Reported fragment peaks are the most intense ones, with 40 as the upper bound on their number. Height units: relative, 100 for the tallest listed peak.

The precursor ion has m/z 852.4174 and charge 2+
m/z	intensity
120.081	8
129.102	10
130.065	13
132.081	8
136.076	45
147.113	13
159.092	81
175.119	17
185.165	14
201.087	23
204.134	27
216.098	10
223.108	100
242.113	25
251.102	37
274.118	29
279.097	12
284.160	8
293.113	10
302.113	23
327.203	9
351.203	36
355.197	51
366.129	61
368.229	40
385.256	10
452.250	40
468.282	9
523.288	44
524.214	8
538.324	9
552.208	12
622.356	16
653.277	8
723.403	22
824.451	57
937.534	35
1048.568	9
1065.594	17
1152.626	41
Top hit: SYDWSQITTVATFGK (confident)
Precursor error: -0.0 ppm
Matched intensity: 76%
Cleavages seen: 13 of 14
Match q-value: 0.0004
Protein: Di-N-acetylchitobiase (CTBS, Q01459)
Measured neutral mass: 1702.820 Da
Peak assignments:
120.081	8	Imm-F
129.102	10	y1-H2O
130.065	13	?
132.081	8	?
136.076	45	Imm-Y
147.113	13	y1
159.092	81	Imm-W
175.119	17	?
185.165	14	?
201.087	23	?
204.134	27	y2
216.098	10	internal SQ
223.108	100	a2
242.113	25	?
251.102	37	b2
274.118	29	internal WS
279.097	12	internal YD
284.160	8	?
293.113	10	?
302.113	23	internal DW
327.203	9	?
351.203	36	y3
355.197	51	?
366.129	61	b3
368.229	40	?
385.256	10	?
452.250	40	y4
468.282	9	?
523.288	44	y5
524.214	8	a4
538.324	9	?
552.208	12	b4
622.356	16	y6
653.277	8	?
723.403	22	y7
824.451	57	y8
937.534	35	y9
1048.568	9	y10-NH3
1065.594	17	y10
1152.626	41	y11

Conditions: Taxon: Homo sapiens. Sample details: material: sputum. Peptides were generated by digestion with trypsin. Instrument | Q Exactive HF.